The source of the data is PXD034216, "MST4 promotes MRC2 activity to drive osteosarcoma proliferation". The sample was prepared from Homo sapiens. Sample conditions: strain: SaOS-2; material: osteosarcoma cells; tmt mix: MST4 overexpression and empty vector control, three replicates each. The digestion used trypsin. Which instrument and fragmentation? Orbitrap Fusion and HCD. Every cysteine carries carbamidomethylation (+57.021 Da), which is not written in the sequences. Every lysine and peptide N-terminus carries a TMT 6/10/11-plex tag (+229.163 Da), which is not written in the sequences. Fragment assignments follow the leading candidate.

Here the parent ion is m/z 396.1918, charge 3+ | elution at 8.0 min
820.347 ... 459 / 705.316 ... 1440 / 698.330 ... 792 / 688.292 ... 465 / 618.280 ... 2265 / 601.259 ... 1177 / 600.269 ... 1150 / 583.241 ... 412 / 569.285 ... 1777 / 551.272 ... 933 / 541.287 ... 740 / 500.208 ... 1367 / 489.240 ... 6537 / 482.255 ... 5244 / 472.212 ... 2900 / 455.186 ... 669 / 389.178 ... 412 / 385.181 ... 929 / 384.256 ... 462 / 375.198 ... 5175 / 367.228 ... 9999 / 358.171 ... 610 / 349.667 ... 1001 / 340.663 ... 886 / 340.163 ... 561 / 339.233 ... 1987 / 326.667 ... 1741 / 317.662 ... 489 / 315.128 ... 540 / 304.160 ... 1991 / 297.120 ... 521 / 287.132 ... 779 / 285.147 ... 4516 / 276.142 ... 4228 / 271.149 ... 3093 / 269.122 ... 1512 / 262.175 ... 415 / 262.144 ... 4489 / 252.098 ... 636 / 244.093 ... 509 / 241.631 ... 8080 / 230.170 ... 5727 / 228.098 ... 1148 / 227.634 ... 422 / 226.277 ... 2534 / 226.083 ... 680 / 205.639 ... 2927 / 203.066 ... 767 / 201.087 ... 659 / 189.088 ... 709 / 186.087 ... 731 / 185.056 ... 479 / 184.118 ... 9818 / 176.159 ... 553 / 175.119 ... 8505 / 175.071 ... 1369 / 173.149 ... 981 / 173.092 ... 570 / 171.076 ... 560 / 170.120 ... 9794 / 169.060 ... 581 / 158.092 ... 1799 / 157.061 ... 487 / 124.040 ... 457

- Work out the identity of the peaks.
  175.119: y1; 304.160: y2; 375.198: y3; 489.240: y4; 618.280: y5; 705.316: y6; 820.347: y7; 367.228: b1; 184.118: b1^2; 482.255: b2; 241.631: b2^2; 569.285: b3; 285.147: b3^2; 698.330: b4; 349.667: b4^2; 158.092: y1-NH3; 287.132: y2-NH3; 358.171: y3-NH3; 472.212: y4-NH3; 600.269: y5-H2O; 601.259: y5-NH3; 688.292: y6-NH3; 551.272: b3-H2O; 276.142: b3-H2O^2; 340.663: b4-H2O^2; 339.233: a1; 541.287: a3; 173.092: AE-CO internal; 175.071: DS-CO internal; 185.056: DS-H2O internal; 186.087: NA internal; 201.087: AE internal; 203.066: DS internal; 226.083: EN-H2O internal; 244.093: EN internal; 297.120: ENA-H2O internal; 315.128: ENA internal; 230.170: intact tag

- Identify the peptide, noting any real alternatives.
  1. HDSENAER - near certain

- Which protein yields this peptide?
  Inositol 1,4,5-trisphosphate-gated calcium channel ITPR1 (ITPR1, Q14643), residues 2112 to 2119; number of other genes with the same peptide: 2.

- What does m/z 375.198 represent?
  m/z 375.198 is due to y3, that is, the last 3 residues (AER), charge 1+.

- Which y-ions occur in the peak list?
  y1, y2, y3, y4, y5, y6 and y7.

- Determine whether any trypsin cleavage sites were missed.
  None.